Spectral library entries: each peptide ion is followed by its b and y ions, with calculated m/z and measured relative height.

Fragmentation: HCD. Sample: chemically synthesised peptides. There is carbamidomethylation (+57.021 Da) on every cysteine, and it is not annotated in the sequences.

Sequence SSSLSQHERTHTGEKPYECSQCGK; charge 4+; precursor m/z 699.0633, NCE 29
147.113 8 y1
175.071 25 b2
204.134 12 y2
262.103 13 b3
364.165 7 y3
364.172 7 b7(2+)
564.726 34 y9(2+)
625.797 14 b11(2+)
642.642 10 b17(3+)
646.625 17 y16(3+)
676.321 13 b12(2+)
685.656 13 b18(3+)
689.639 13 y17(3+)
693.295 11 y11(2+)
721.806 13 y12(2+)
735.325 30 y18(3+)
739.286 16 y6
772.329 27 y13(2+)
778.011 17 y19(3+)
807.022 100 y20(3+)
833.401 21 b15(2+)
844.717 27 y21(3+)
873.727 70 y22(3+)
1031.392 12 y8
1128.445 16 y9

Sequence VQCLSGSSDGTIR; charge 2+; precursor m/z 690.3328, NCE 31
175.119 7 y1
228.134 56 b2
388.165 42 b3
446.272 23 y4
496.754 1 y10(2+)
501.249 3 b4
561.299 4 y5
576.769 6 y11(2+)
588.281 3 b5
640.799 3 y12(2+)
648.331 11 y6
735.363 12 y7
792.385 47 y8
879.417 100 y9
992.501 43 y10
1152.531 97 y11

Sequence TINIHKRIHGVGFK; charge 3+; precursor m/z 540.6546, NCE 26
147.113 23 y1
215.139 14 b2
329.182 6 b3
432.264 2 b7(2+)
457.272 4 y8(2+)
521.319 7 y9(2+)
557.336 3 b9(2+)
589.849 16 y10(2+)
646.391 10 y11(2+)
663.891 5 b12(2+)
703.412 100 y12(2+)
737.425 15 b13(2+)

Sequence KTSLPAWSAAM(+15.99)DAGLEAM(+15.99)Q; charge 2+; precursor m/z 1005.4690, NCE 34
147.076 41 y1
230.150 6 b2
294.112 100 y2
317.182 4 b3
365.149 33 y3
430.266 36 b4
494.192 5 y4
527.319 3 b5
580.792 2 b11(2+)
598.356 15 b6
607.276 2 y5
638.306 7 b12(2+)
664.297 4 y6
702.335 9 b14(2+)
735.334 2 y7
784.435 20 b7
871.467 9 b8
942.504 10 b9
1013.541 11 b10
1160.577 3 b11
1275.604 7 b12
1346.641 3 b13
1403.662 6 b14

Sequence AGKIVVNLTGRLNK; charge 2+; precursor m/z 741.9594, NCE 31
129.066 12 b2
147.113 71 y1
257.161 66 b3
261.156 12 y2
370.245 100 b4
469.313 65 b5
568.382 32 b6
613.883 11 y11(2+)
677.930 17 y12(2+)
688.410 31 y6
801.494 25 y7
915.537 96 y8
1014.605 98 y9
1113.674 91 y10
1226.758 37 y11